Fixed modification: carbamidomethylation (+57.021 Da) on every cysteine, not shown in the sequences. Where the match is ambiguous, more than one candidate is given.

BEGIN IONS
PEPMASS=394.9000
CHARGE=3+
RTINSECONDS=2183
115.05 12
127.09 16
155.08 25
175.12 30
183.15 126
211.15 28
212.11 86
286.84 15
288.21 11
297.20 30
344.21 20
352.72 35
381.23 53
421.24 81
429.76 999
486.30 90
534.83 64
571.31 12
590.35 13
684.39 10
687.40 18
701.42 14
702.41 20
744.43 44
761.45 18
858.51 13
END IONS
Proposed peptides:
1. GGPLPGPYRLR (high, 99%)
Modifications: none; Elemental formula: C54H87N17O13; Precursor error: +9.5 ppm; Matched intensity: 96%; Bond coverage: 7 of 10; Taxon: Homo sapiens; Observed mass: 1181.678 Da; Residues the ladder does not order: P7-R9
What each peak is: 429.76 is y7++; 183.15 is int PL-CO; 486.30 is y8++; 212.11 is b3; 421.24 is y7-NH3++; 534.83 is y9++; 381.23 is y6++; 744.43 is y6-NH3; 352.72 is y5++; 175.12 is y1; 211.15 is int PL; 155.08 is int GP; 344.21 is y5-NH3++; 761.45 is y6; 687.40 is y5-NH3; 127.09 is int GP-CO; 858.51 is y7; 590.35 is y4-NH3; 571.31 is int PGPYR; 115.05 is b2; 288.21 is y2; 684.39 is int PGPYRL

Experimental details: The sample under study is from Homo sapiens. Protease for the digest: trypsin. Note that fragmentation was by HCD.